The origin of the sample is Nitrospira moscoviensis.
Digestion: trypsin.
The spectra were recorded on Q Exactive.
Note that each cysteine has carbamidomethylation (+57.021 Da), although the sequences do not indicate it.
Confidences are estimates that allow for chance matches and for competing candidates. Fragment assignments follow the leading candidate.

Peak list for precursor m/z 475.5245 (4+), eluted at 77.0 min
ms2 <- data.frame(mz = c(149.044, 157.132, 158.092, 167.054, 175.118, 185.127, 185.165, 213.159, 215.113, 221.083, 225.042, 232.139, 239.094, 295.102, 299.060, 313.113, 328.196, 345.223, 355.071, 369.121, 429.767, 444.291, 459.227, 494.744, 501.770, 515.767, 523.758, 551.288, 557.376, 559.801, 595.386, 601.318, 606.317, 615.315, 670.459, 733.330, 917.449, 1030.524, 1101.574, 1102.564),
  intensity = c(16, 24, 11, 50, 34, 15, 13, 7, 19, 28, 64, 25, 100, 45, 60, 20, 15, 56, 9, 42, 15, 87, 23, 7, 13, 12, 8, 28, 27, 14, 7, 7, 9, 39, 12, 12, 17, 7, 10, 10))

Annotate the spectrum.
{"y1": 175.12, "y2": 232.14, "y3": 345.22, "y4": 444.29, "y5": 557.38, "y6": 670.46, "b2": 185.13, "b8": 917.45, "b8 2+": 459.23, "b9": 1030.52, "b9 2+": 515.77, "b10": 1101.57, "b10 2+": 551.29, "b11 2+": 615.32, "y1-NH3": 158.09, "y2-NH3": 215.11, "y3-NH3": 328.20, "b11-H2O 2+": 606.32, "a2": 157.13, "int(LV-CO)": 185.17, "int(LV)": 213.16}

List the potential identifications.
LATELHDHLAQLLVLGR
Certainty: confident

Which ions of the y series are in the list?
y1, y2, y3, y4, y5 and y6.

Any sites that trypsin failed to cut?
There are none.

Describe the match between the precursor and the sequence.
The theoretical m/z is 475.5257, which gives an error of -2.6 ppm.

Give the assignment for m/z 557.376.
m/z 557.376 is y5: the last 5 residues (LVLGR), charge 1+.